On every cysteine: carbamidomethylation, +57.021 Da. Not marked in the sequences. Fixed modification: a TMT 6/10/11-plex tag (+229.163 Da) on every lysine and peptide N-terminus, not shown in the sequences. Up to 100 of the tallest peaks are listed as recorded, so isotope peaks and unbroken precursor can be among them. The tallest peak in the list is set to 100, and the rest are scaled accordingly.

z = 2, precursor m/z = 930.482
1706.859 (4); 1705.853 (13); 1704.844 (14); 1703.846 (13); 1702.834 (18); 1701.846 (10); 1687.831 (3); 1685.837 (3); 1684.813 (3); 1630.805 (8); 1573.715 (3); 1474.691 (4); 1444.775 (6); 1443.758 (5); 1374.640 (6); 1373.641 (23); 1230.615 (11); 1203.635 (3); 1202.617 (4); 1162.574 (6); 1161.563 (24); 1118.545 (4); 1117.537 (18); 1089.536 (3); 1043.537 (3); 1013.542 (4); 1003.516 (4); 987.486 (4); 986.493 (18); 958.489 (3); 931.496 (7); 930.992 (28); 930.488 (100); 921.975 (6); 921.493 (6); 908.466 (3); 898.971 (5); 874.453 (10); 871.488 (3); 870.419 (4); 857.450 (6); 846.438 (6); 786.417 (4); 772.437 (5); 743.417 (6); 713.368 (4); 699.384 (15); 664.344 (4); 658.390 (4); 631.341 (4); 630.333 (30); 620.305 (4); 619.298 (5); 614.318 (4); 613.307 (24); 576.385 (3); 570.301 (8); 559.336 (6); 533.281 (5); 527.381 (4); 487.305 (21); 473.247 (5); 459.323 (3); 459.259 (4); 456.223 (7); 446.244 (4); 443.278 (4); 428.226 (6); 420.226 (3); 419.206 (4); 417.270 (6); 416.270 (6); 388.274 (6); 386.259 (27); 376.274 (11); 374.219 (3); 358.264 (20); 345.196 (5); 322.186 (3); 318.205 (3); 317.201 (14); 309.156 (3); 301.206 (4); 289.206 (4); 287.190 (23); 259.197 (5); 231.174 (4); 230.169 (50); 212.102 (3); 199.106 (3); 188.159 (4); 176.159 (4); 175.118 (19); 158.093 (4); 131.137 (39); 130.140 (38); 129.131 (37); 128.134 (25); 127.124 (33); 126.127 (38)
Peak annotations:
175.118 → y1+ +R
322.186 → y2+ +F
533.281 → y4+ +PN
630.333 → y5+ +P
743.417 → y6+ +L
874.453 → y7+ +M
1161.563 → y10+ +SAE
1373.641 → y12+ +PD
1474.691 → y13+ +T
287.190 → b1+ +G
386.259 → b2+ +V
487.305 → b3+ +T
699.384 → b5+ +PD
786.417 → b6+ +S
857.450 → b7+ +A
986.493 → b8+ +E
1117.537 → b9+ +M
1230.615 → b10+ +L
158.093 → y1-NH3+
419.206 → y3-NH3+
613.307 → y5-NH3+
259.197 → a1+
358.264 → a2+
1089.536 → a9+
1202.617 → a10+
199.106 → int(TP)
212.102 → int(PN)
309.156 → int(PPN)
456.223 → int(PPNF)
230.169 → cleaved tag
126.127 → reporter ion
127.124 → reporter ion
128.134 → reporter ion
129.131 → reporter ion
130.140 → reporter ion
131.137 → reporter ion
231.174 → cleaved tag isotope
631.341 → y5+ isotope
1118.545 → b9+ isotope
1162.574 → y10+ isotope
1374.640 → y12+ isotope
Leading candidate: GVTPDSAEMLPPNFR
Posterior probability: 99%
PTMs: only the fixed ones
Theoretical neutral mass: 1858.9450 Da
Bonds covered: 12 of 14
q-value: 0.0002
Stretches of unproven order: P4-D5, P12-N13

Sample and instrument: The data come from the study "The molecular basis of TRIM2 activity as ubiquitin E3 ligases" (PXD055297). The study's record names Homo sapiens and Mus musculus. Sample details: method: TMT isobaric labelling, high pH reversed-phase fractionation, nanoLC-MS/MS DDA; fraction: fraction 10. The digest was prepared with trypsin. Peptides were fragmented with HCD.